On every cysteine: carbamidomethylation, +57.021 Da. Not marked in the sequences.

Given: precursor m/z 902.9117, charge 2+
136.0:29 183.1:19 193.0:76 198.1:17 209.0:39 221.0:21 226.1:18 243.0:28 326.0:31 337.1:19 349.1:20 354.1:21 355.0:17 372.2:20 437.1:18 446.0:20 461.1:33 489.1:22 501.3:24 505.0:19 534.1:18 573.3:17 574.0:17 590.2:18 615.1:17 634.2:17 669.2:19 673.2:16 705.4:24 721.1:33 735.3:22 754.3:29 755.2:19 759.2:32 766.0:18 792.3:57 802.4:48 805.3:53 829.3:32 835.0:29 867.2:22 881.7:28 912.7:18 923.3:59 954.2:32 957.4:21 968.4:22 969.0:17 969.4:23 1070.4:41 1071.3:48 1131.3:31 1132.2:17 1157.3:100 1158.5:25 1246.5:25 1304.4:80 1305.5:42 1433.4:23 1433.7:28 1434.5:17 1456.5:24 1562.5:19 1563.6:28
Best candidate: NKEEFSFMSAGVSSER
Reliability: 0.99
Theoretical neutral mass: 1803.8098 Da | Share of listed intensity explained: 34% | Backbone bonds with an ion: 9 of 15 | Order taken from the database: N1-K2, G11-R16
Labelled peaks: 226.1 -> b2-NH3, 243.0 -> b2, 354.1 -> b3-H2O, 372.2 -> b3, 461.1 -> y4-NH3, 634.2 -> y6, 705.4 -> y7, 735.3 -> b6, 792.3 -> y8, 923.3 -> y9, 1070.4 -> y10, 1157.3 -> y11, 1158.5 -> y11 isotope, 1304.4 -> y12, 1305.5 -> y12 isotope, 1433.4 -> y13, 1562.5 -> y14

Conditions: Source species: Trichodesmium erythraeum IMS101. Proteins were subjected to digestion with trypsin. Mass spectrometer used: Orbitrap Fusion. MS2 resolution: low (0.5 m/z tolerance).